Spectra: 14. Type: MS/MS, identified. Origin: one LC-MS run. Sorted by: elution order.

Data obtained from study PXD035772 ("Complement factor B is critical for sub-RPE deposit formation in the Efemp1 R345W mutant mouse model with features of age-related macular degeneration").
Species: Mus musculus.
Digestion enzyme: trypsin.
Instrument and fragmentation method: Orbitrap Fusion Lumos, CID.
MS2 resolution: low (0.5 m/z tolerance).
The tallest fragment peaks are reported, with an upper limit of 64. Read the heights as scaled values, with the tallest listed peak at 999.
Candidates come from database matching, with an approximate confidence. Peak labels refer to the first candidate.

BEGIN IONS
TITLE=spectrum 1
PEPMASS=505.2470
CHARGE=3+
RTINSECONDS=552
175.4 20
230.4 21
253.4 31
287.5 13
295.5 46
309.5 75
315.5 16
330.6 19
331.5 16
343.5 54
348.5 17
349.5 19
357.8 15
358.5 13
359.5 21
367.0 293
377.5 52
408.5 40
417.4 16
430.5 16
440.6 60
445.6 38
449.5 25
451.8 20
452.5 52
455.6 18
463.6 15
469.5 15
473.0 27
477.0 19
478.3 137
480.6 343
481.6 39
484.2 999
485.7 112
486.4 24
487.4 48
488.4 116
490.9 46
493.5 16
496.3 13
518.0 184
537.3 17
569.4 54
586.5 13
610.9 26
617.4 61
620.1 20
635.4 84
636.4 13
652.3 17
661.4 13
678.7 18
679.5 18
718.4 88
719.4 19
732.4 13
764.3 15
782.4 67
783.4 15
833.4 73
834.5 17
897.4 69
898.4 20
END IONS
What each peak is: {"175.4": "y1 +R", "377.5": "y3 +TT", "635.4": "y5 +EE", "782.4": "y6 +M(ox)", "897.4": "y7 +D", "449.5": "y7(2+)", "518.0": "y8(2+) +H", "343.5": "b1 +(tmt)-L", "480.6": "b2 +H", "617.4": "b3 +H", "367.0": "b4(2+) +D", "569.4": "b7(2+) +M(ox)EE", "488.4": "y4-H2O", "452.5": "a2", "481.6": "b2 iso1", "636.4": "y5 iso1", "783.4": "y6 iso1", "898.4": "y7 iso1"}
Ranking:
1. (tmt)-LHHDM(ox)EETTR (very strong)
Error: -0.1 ppm

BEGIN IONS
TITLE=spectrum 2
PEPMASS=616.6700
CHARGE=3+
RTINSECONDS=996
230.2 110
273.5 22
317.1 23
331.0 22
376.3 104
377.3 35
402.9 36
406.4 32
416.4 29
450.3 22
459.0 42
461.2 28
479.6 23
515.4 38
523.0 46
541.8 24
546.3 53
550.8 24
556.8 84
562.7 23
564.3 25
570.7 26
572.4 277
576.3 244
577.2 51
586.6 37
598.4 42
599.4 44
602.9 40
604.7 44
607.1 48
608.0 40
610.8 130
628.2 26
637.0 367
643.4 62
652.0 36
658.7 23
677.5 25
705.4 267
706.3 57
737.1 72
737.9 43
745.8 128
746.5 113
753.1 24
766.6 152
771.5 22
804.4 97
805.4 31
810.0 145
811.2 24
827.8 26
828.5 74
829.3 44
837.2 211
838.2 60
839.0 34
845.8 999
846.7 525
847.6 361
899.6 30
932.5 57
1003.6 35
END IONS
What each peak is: {"376.3": "y1 +K(tmt)", "459.0": "y6(2+)", "523.0": "y7(2+) +Q", "572.4": "y8(2+) +V", "637.0": "y9(2+) +E", "766.6": "y12(2+) +GSD", "317.1": "b1 +(tmt)-S", "461.2": "b3 +GS", "576.3": "b4 +D", "705.4": "b5 +E", "804.4": "b6 +V", "932.5": "b7 +Q", "1003.6": "b8 +A", "515.4": "y2-NH3", "771.5": "y4-NH3", "828.5": "y5-NH3", "610.8": "precursor-H2O(3+)", "377.3": "y1 iso1", "577.2": "b4 iso1", "706.3": "b5 iso1", "805.4": "b6 iso1", "829.3": "y5-NH3 iso1"}
Ranking:
1. (tmt)-SGSDEVQAGQQRK(tmt) (very strong)
Error: -1.1 ppm

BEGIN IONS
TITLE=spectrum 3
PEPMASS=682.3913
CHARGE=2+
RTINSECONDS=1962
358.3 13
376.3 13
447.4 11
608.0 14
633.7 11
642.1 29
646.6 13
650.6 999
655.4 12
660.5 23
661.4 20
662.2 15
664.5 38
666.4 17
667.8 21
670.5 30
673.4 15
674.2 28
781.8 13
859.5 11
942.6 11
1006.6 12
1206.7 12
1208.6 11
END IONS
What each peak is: {"376.3": "y1 +K(tmt)", "447.4": "y2 +A", "674.2": "precursor-NH3(2+)"}
Ranking:
1. (tmt)-QM(ox)GQNLAK(tmt) (strong)
Error: -1.1 ppm

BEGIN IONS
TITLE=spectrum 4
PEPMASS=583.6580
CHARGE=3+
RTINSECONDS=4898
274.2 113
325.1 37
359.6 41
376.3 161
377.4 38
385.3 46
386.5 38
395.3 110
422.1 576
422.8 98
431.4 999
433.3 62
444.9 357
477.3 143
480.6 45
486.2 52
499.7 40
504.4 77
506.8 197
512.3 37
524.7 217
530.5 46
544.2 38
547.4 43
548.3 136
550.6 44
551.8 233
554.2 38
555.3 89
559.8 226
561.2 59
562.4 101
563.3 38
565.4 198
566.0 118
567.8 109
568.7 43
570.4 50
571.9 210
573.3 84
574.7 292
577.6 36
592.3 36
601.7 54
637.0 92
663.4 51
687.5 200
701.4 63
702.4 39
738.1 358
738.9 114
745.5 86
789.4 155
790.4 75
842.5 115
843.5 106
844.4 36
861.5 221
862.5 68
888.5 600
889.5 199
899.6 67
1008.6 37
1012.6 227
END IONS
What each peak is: {"376.3": "y1 +K(tmt)", "477.3": "y2 +T", "548.3": "y3 +A", "861.5": "y6 +PSE", "431.4": "y6(2+)", "547.4": "b3 +(tmt)-GM(ox)L", "789.4": "b6 +NGA", "395.3": "b6(2+)", "888.5": "b7 +V", "444.9": "b7(2+)", "637.0": "b11(2+)", "687.5": "b12(2+) +T", "701.4": "b5-NH3", "377.4": "y1 iso1", "790.4": "b6 iso1", "862.5": "y6 iso1", "889.5": "b7 iso1"}
Ranking:
1. (tmt)-GM(ox)LNGAVPSEATK(tmt) (very strong)
Error: -1.3 ppm

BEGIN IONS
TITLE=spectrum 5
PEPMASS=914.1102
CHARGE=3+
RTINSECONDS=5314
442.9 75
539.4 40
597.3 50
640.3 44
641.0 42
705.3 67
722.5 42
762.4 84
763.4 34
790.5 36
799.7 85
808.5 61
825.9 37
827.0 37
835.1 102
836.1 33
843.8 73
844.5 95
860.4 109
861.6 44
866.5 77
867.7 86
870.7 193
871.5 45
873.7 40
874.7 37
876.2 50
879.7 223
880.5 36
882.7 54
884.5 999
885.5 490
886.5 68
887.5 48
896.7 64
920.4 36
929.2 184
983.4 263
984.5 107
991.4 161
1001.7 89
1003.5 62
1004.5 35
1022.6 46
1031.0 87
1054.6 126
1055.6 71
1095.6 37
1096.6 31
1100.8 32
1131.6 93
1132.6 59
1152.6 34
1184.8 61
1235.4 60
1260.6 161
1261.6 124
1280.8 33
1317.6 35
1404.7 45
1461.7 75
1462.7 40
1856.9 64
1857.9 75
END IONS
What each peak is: {"884.5": "y10", "442.9": "y10(2+)", "983.4": "y11 +V", "1054.6": "y12 +A", "640.3": "y15(2+) +PGA", "705.3": "b4", "762.4": "b5 +G", "1003.5": "b8 +PGS", "1131.6": "b10 +GA", "1260.6": "b11 +E", "1317.6": "b12 +G", "1404.7": "b13 +S", "1461.7": "b14 +G", "808.5": "b16(2+) +PG", "843.8": "b17(2+) +A", "879.7": "b18(2+) +A", "1856.9": "b19 +V", "929.2": "b19(2+)", "1184.8": "b26(2+)", "866.5": "y10-H2O", "860.4": "y21-H2O(2+)", "722.5": "b14-H2O(2+)", "799.7": "b16-H2O(2+)", "835.1": "b17-H2O(2+)", "870.7": "b18-H2O(2+)", "763.4": "b5 iso1", "885.5": "y10 iso1", "984.5": "y11 iso1", "1004.5": "b8 iso1", "1055.6": "y12 iso1", "1132.6": "b10 iso1", "1261.6": "b11 iso1", "1462.7": "b14 iso1", "1857.9": "b19 iso1"}
Ranking:
1. (tmt)-VDC(cam)TGPGSGAEGSGPGAAVPGGSGVGTPR (strong)
Error: +0.1 ppm

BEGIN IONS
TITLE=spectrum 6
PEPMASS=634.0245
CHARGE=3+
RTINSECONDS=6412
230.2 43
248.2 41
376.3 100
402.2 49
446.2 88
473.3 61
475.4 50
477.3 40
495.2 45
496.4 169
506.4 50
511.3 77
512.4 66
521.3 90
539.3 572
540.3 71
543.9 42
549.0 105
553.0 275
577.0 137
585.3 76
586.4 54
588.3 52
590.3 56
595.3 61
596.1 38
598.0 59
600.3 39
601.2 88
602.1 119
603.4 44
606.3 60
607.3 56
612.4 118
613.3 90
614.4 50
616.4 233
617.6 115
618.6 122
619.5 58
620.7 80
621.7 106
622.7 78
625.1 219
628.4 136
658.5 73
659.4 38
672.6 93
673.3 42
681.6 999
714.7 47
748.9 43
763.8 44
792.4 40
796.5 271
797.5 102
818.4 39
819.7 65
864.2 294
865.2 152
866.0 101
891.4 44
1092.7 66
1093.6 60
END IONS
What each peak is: {"585.3": "y5", "796.5": "y7 +PN", "681.6": "y13(2+)", "402.2": "b2 +(tmt)-AT", "539.3": "b3 +H", "496.4": "b8(2+)", "553.0": "b9(2+) +L", "601.2": "b10(2+) +P", "658.5": "b11(2+) +N", "672.6": "y13-H2O(2+)", "521.3": "b3-H2O", "511.3": "a3", "628.4": "precursor-H2O(3+)", "540.3": "b3 iso1", "797.5": "y7 iso1"}
Ranking:
1. (tmt)-ATHPPSGNLPNPLLSR (very strong)
Error: -0.7 ppm

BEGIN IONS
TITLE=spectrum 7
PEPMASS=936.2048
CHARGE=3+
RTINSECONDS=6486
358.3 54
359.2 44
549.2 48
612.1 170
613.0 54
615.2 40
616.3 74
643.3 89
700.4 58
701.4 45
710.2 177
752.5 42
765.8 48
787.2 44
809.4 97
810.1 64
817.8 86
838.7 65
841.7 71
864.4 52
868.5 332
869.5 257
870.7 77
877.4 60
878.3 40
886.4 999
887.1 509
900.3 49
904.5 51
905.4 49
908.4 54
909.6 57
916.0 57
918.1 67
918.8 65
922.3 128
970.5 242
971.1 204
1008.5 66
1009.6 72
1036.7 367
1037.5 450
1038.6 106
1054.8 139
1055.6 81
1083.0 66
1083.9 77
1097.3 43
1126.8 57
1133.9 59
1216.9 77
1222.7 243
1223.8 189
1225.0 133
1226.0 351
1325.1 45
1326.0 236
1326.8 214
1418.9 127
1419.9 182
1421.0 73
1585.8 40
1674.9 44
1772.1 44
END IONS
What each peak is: {"1222.7": "y10", "612.1": "y10(2+)", "1418.9": "y12 +PV", "710.2": "y12(2+)", "809.4": "y14(2+) +PT", "886.4": "y16(2+) +PG", "643.3": "b5", "700.4": "b6 +G", "1036.7": "b10", "841.7": "b17(2+)", "1037.5": "y8-NH3", "1009.6": "b21-H2O(2+)", "868.5": "y6 or b8", "970.5": "y18(2+) or b20(2+)", "1038.6": "y8-NH3 iso1", "1223.8": "y10 iso1"}
Ranking:
1. (tmt)-GAPSTGPAPAPGPTPVPASVPRPAAK(tmt) (strong)
Error: +0.7 ppm

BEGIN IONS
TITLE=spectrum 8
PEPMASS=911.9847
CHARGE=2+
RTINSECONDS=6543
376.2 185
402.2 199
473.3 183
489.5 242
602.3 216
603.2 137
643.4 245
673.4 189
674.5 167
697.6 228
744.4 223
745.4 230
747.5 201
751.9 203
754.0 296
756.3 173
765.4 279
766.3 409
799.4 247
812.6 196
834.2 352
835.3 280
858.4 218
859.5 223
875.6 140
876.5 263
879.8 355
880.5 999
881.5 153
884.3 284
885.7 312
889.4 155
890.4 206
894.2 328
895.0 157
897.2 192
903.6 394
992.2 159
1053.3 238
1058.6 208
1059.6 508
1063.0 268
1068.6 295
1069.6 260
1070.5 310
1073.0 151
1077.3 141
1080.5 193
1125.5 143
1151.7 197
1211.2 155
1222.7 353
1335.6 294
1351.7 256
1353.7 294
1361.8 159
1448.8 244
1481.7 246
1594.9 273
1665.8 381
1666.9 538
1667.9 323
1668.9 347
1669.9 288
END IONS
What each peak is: {"376.2": "y1 +K(tmt)", "489.5": "y2 +L", "747.5": "y4 +EE", "834.2": "y5 +S", "402.2": "b2 +(tmt)-TA", "473.3": "b3 +A", "602.3": "b4 +E", "673.4": "b5 +A", "744.4": "b6 +A", "858.4": "b7 +N", "1058.6": "b9-H2O", "1059.6": "b9-NH3"}
Ranking:
1. (tmt)-TAAEAANMSEELK(tmt) (very strong)
Error: +0.0 ppm

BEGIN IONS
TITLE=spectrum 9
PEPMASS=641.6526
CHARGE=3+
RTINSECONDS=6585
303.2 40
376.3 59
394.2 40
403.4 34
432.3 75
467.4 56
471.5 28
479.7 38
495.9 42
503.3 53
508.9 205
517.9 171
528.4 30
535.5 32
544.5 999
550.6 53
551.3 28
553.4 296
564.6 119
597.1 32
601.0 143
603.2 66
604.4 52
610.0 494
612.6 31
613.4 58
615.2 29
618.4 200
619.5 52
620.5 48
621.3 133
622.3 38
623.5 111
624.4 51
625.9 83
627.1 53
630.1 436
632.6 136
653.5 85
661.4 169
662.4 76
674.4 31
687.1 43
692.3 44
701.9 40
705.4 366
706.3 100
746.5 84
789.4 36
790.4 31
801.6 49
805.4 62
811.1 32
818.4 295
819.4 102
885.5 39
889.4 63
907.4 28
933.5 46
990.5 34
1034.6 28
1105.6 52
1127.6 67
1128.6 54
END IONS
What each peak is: {"303.2": "y2 +QR", "432.3": "y3 +E", "503.3": "y4 +A", "618.4": "y5 +D", "705.4": "y6 +S", "818.4": "y7 +I", "889.4": "y8 +A", "990.5": "y9 +T", "495.9": "y9(2+)", "692.3": "b4", "805.4": "b5 +L", "933.5": "b6 +Q", "1034.6": "b7 +T", "517.9": "b7(2+)", "1105.6": "b8 +A", "553.4": "b8(2+)", "610.0": "b9(2+) +I", "653.5": "b10(2+) +S", "746.5": "b12(2+) +DA", "674.4": "b4-H2O", "508.9": "b7-H2O(2+)", "544.5": "b8-H2O(2+)", "601.0": "b9-H2O(2+)", "619.5": "y5 iso1", "706.3": "y6 iso1", "819.4": "y7 iso1"}
Ranking:
1. (tmt)-QC(cam)SSLQTAISDAEQR (very strong)
Error: -0.3 ppm

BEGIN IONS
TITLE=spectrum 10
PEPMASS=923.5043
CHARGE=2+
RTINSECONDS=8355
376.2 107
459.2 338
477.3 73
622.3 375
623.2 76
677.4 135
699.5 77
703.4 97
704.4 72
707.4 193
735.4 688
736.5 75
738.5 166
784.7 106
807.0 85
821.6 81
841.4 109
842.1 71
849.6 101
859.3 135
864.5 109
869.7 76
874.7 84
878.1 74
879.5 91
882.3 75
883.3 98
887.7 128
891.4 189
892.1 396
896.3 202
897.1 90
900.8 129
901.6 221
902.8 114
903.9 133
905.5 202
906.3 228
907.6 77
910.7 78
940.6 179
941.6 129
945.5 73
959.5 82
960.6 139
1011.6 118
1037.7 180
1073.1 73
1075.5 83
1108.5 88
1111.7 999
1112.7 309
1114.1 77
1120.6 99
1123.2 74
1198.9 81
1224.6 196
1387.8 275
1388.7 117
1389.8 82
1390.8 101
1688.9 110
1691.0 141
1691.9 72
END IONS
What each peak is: {"376.2": "y1 +K(tmt)", "477.3": "y2 +T", "738.5": "y5 +SSS", "901.6": "y6 +Y", "1111.7": "y8 +PL", "1387.8": "y10 +YL", "459.2": "b2 +(tmt)-ND", "622.3": "b3 +Y", "735.4": "b4 +L", "945.5": "b6 +PL", "1108.5": "b7 +Y", "707.4": "a4", "623.2": "b3 iso1", "736.5": "b4 iso1", "1112.7": "y8 iso1", "1388.7": "y10 iso1"}
Ranking:
1. (tmt)-NDYLPLYSSSTK(tmt) (very strong)
Error: +0.8 ppm

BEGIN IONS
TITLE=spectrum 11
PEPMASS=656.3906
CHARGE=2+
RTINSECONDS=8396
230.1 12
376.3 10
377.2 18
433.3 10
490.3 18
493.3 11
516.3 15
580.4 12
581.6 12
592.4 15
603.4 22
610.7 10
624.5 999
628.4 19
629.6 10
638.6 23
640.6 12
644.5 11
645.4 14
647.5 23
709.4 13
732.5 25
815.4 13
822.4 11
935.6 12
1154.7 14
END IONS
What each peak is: {"376.3": "y1 +K(tmt)", "433.3": "y2 +G", "580.4": "y3 +M(ox)", "603.4": "b3 +(tmt)-FLL", "732.5": "b4 +E", "647.5": "precursor-H2O(2+)"}
Ranking:
1. (tmt)-FLLEM(ox)GK(tmt) (strong)
Error: -0.6 ppm

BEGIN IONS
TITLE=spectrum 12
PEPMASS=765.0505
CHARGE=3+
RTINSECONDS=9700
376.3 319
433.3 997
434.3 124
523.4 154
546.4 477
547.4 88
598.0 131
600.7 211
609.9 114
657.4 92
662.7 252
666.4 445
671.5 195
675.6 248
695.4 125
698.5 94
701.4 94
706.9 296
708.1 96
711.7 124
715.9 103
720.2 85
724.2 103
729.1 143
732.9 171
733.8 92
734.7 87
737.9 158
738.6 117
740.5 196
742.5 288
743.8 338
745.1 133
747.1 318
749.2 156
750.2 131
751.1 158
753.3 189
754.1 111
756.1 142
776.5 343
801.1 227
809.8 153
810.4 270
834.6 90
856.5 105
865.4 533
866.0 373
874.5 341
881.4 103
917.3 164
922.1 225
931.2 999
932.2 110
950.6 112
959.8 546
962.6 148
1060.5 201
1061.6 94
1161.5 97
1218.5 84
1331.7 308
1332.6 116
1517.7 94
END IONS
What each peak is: {"376.3": "y1 +K(tmt)", "433.3": "y2 +G", "546.4": "y3 +L", "675.6": "y4 +E", "776.5": "y5 +T", "962.6": "y6 +W", "738.6": "y11(2+)", "1060.5": "b7", "1161.5": "b8 +T", "1218.5": "b9 +G", "609.9": "b9(2+)", "1331.7": "b10 +L", "666.4": "b10(2+)", "1517.7": "b11 +W", "809.8": "b12(2+) +T", "874.5": "b13(2+) +E", "931.2": "b14(2+) +L", "959.8": "b15(2+) +G", "600.7": "b9-H2O(2+)", "801.1": "b12-H2O(2+)", "865.4": "b13-H2O(2+)", "922.1": "b14-H2O(2+)", "950.6": "b15-H2O(2+)", "657.4": "b10-H2O(2+) or y4-H2O", "434.3": "y2 iso1", "547.4": "y3 iso1", "1061.6": "b7 iso1", "1332.6": "b10 iso1"}
Ranking:
1. (tmt)-DNEDDNQTGLWTELGK(tmt) (very strong)
Error: +0.9 ppm

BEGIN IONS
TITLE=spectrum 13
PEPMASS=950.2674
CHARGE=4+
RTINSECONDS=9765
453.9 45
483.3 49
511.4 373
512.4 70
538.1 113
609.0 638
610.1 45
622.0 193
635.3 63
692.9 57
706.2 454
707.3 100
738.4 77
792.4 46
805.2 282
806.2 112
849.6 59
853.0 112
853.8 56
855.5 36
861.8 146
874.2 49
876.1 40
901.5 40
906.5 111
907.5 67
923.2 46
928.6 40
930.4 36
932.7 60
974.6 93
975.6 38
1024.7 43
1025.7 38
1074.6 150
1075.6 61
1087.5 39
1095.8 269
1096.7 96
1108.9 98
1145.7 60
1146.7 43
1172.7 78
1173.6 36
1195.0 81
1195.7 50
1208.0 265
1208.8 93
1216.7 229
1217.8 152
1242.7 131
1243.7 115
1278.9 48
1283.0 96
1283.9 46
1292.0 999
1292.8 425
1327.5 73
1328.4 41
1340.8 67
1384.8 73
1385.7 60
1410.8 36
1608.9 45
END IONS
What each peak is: {"483.3": "y5", "738.4": "y8 +PAS", "906.5": "y10 +PA", "453.9": "y10(2+)", "1074.6": "y12 +PA", "538.1": "y12(2+)", "1242.7": "y14 +PA", "622.0": "y14(2+)", "1410.8": "y16 +PA", "706.2": "y16(2+)", "1608.9": "y18 +PT", "805.2": "y18(2+)", "861.8": "y19(2+) +L", "1024.7": "y22(2+) +PTQ", "1108.9": "y24(2+) +PA", "1208.0": "y26(2+) +PT", "1292.0": "y28(2+) +PA", "511.4": "b3 +(tmt)-APL", "849.6": "b7", "1216.7": "b11", "609.0": "b11(2+)", "1384.8": "b13 +PA", "1095.8": "b21(2+)", "1195.0": "b23(2+) +PT", "1278.9": "b25(2+) +PA", "1283.0": "y28-H2O(2+)", "928.6": "b8-H2O", "512.4": "b3 iso1", "907.5": "y10 iso1", "1075.6": "y12 iso1", "1217.8": "b11 iso1", "1243.7": "y14 iso1", "1385.7": "b13 iso1"}
Ranking:
1. (tmt)-APLPPSGPAQAPAPTPAPTQLPTPAPAPAPAPASGPGPR (strong)
Error: -1.6 ppm

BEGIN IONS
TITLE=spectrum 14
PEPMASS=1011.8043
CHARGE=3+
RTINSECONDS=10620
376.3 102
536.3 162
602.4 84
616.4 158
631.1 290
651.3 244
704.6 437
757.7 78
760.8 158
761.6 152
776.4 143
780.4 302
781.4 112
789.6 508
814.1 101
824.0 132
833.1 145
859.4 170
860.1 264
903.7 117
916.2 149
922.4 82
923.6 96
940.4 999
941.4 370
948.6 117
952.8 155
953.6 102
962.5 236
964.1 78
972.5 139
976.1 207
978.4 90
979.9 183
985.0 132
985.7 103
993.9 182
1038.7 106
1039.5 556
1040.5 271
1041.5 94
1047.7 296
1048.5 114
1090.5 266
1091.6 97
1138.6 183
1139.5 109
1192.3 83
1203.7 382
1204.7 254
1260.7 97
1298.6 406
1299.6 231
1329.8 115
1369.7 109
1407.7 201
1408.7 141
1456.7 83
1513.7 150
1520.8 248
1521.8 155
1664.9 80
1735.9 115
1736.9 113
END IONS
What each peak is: {"376.3": "y1 +K(tmt)", "536.3": "y2 +C(cam)", "651.3": "y3 +D", "780.4": "y4 +E", "940.4": "y5 +C(cam)", "1039.5": "y6 +V", "1138.6": "y7 +V", "1298.6": "y8 +C(cam)", "1369.7": "y9 +A", "1456.7": "y10 +S", "1513.7": "y11 +G", "757.7": "y11(2+)", "814.1": "y12(2+) +L", "916.2": "y14(2+) +GM(ox)", "972.5": "y15(2+) +L", "616.4": "b3 +(tmt)-C(cam)IL", "776.4": "b4 +C(cam)", "962.5": "b6 +GE", "1090.5": "b7 +Q", "1203.7": "b8 +L", "1260.7": "b9 +G", "1407.7": "b10 +M(ox)", "704.6": "b10(2+)", "1520.8": "b11 +L", "760.8": "b11(2+)", "789.6": "b12(2+) +G", "1664.9": "b13 +S", "833.1": "b13(2+)", "1735.9": "b14 +A", "948.6": "b15(2+) +C(cam)", "1047.7": "b17(2+) +VV", "1192.3": "b19(2+) +C(cam)E", "1329.8": "b21(2+) +DC(cam)", "922.4": "y5-H2O", "824.0": "b13-H2O(2+)", "859.4": "b14-H2O(2+)", "1038.7": "b17-H2O(2+)", "781.4": "y4 iso1", "941.4": "y5 iso1", "1040.5": "y6 iso1", "1091.6": "b7 iso1", "1139.5": "y7 iso1", "1204.7": "b8 iso1", "1299.6": "y8 iso1", "1408.7": "b10 iso1", "1521.8": "b11 iso1", "1736.9": "b14 iso1"}
Ranking:
1. (tmt)-C(cam)ILC(cam)GEQLGM(ox)LGSAC(cam)VVC(cam)EDC(cam)K(tmt) (very strong)
Error: -2.1 ppm